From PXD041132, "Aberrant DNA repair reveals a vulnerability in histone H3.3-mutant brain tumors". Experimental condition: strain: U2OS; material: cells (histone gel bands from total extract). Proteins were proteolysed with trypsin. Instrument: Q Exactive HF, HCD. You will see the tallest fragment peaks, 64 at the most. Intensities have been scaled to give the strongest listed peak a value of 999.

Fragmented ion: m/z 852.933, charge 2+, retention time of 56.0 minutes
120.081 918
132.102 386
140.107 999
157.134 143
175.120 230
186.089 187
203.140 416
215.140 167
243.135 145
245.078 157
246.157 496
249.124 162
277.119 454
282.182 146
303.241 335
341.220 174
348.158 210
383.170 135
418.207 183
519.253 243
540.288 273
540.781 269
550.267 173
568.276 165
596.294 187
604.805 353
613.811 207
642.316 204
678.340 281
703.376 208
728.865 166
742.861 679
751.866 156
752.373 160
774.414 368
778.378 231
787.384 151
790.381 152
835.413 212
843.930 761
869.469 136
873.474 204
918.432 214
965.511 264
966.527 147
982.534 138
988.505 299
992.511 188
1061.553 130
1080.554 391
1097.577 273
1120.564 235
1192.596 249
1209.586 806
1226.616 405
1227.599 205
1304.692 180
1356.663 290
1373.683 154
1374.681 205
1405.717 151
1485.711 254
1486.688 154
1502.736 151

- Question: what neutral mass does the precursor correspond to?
  It is 1703.851 Da, since (m/z − 1.00728) × 2 gives that value.

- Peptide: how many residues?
  The peptide has 14 residues.

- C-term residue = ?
  Leucine or isoleucine [L/I].

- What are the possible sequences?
  QGNTK[Propionyl]QRIDEFEAL (prob. 0.90)

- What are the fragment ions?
  132.10 (y1) | 203.14 (y2) | 992.51 (y8) | 1120.56 (y9) | 1304.69 (y10) | 1405.72 (y11) | 703.38 (y11^2) | 186.09 (b2) | 869.47 (b7) | 982.53 (b8) | 1097.58 (b9) | 1226.62 (b10) | 613.81 (b10^2) | 1373.68 (b11) | 1502.74 (b12) | 751.87 (b12^2) | 787.38 (b13^2) | 383.17 (b4-18) | 568.28 (b5-17) | 965.51 (b8-17) | 1080.55 (b9-17) | 540.29 (b9-18^2) | 540.78 (b9-17^2) | 1209.59 (b10-17) | 604.81 (b10-18^2) | 1356.66 (b11-17) | 678.34 (b11-18^2) | 1485.71 (b12-17) | 742.86 (b12-18^2) | 778.38 (b13-18^2) | 843.93 (prec-18^2) | 245.08 (int DE) | 249.12 (int EF-28) | 277.12 (int EF) | 348.16 (int FEA) | 120.08 (imm(F)) | 752.37 (b12^2 isotope) | 1374.68 (b11 isotope)

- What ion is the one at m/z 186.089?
  At m/z 186.089 the ion is b2, which denotes the first 2 residues (QG), charge 1+.